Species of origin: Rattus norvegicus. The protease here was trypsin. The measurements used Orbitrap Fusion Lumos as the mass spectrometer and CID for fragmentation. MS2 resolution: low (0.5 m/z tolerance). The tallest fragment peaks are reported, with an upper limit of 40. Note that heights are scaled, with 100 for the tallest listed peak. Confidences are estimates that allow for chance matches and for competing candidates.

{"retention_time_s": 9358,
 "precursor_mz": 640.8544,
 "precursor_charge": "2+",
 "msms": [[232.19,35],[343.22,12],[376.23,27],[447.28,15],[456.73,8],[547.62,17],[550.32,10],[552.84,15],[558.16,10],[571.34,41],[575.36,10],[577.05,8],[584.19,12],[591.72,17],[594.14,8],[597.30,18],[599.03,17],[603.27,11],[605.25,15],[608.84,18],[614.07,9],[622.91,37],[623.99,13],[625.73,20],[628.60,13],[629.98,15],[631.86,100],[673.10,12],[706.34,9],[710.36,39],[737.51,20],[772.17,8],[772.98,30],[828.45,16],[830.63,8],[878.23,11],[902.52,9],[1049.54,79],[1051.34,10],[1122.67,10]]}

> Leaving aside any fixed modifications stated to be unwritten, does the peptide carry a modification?
Yes. The peptide carries the following: a TMT 6/10/11-plex tag on the N-terminus.

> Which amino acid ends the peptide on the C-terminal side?
Arginine [R].

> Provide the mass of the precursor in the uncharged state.
The expression (m/z − 1.00728) × 2 evaluates to 1279.694 Da.

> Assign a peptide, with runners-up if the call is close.
(tmt)-LLDSYIDGR (95%)

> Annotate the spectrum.
232.19 = y2; 343.22 = b1; 571.34 = b3; 605.25 = y5-H2O; 631.86 = precursor-H2O^2; 710.36 = y6; 1049.54 = b7

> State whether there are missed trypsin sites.
No missed sites.

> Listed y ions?
y2 and y6.

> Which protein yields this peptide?
Prothrombin (F2, P18292), residues 351 to 359.

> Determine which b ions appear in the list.
b1, b3 and b7.